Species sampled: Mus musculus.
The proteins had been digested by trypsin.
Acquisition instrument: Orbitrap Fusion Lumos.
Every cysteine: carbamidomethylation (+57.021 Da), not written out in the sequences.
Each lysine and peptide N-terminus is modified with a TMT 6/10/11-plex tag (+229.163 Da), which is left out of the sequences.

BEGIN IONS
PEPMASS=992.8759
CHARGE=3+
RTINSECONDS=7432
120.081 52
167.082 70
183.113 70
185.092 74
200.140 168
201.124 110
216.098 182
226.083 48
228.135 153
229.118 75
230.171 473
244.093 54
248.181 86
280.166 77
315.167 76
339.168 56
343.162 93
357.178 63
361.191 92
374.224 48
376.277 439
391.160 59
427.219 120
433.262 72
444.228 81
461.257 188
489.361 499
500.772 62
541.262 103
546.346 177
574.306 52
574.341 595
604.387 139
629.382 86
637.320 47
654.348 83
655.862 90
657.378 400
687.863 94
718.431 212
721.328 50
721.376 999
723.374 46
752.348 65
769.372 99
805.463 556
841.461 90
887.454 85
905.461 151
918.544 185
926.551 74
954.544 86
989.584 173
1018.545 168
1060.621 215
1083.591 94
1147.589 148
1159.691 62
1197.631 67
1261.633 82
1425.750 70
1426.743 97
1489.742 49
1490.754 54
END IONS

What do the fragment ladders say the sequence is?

The neutral mass is 2975.606 Da for the 3+ precursor at m/z 992.8759.

y ions: C-terminus first, starting mass water plus a proton (19.018):
y1 376.277: +357.259 = K(+229.16)
y2 489.361: +113.084 = L/I
y3 604.387: +115.026 = D
y4 718.431: +114.044 = N
y5 805.463: +87.032 = S
y6 918.544: +113.081 = L/I
y7 989.584: +71.040 = A
y8 1060.621: +71.037 = A
y9 1159.691: +99.070 = V
Taking the last y ion from MH+ leaves 1816.92 = an unassigned stretch

Here is the b series, read from the N-terminus and starting from a proton (1.007):
b2 374.224: +373.217 = a gap that may be G + S, after taking off the terminal +229.16 (this step gives no order)
b3 461.257: +87.033 = S
b4 574.341: +113.084 = L/I
b5 721.376: +147.035 = M(+15.99)
b7 905.461: +184.085 = a gap that may be P + S (this step gives no order)
b8 1018.545: +113.084 = L/I
b9 1147.589: +129.044 = E
b10 1261.633: +114.044 = N
b12 1489.742: +228.109 = a gap that may be D + L/I, or E + V, or M + P (this step gives no order)

Given the precursor mass, the b ion at 1489.742 and the y ion at 1159.691 break bonds that are 328.19 apart: an unassigned stretch

Combined: <373.217>SLM[+15.9949]<184.085>LEN<228.109><328.19>VAALSNDLK. These steps give only the mass of each gap. L stands for leucine or isoleucine, which have the same mass.

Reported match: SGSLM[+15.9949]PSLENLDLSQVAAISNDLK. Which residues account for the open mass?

[+229.1629]-SG weighs 373.216, for the gap of 373.217.
PS weighs 184.085, for the gap of 184.085.
LD weighs 228.111, for the gap of 228.109.
LSQ weighs 328.175, for the gap of 328.19.
Whole peptide: calculated 2975.589 Da, measured 2975.606.

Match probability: 0.99
Assigned peaks: 167.082 [internal PS-H2O] | 183.113 [internal SL-H2O] | 185.092 [internal PS] | 200.140 [internal NL-CO] | 201.124 [internal SL] | 216.098 [internal SQ] | 226.083 [internal EN-H2O] | 228.135 [internal NL] | 229.118 [internal LD] | 230.171 [whole tag] | 244.093 [internal EN] | 315.167 [internal SQV] | 339.168 [internal LEN-H2O] | 343.162 [internal NLD] | 357.178 [internal LEN] | 374.224 [b2] | 376.277 [y1] | 427.219 [internal PSLE] | 433.262 [a3] | 461.257 [b3] | 489.361 [y2] | 541.262 [internal PSLEN] | 546.346 [a4] | 574.341 [b4] | 604.387 [y3] | 654.348 [internal PSLENL] | 657.378 [b5-CH4SO] | 718.431 [y4] | 721.376 [b5] | 805.463 [y5] | 841.461 [b7-CH4SO] | 887.454 [b7-H2O] | 905.461 [b7] | 918.544 [y6] | 954.544 [b8-CH4SO] | 989.584 [y7] | 1018.545 [b8] | 1060.621 [y8] | 1083.591 [b9-CH4SO] | 1147.589 [b9] | 1159.691 [y9] | 1197.631 [b10-CH4SO] | 1261.633 [b10] | 1425.750 [b12-CH4SO] | 1426.743 [b12-CH4SO isotope] | 1489.742 [b12] | 1490.754 [b12 isotope]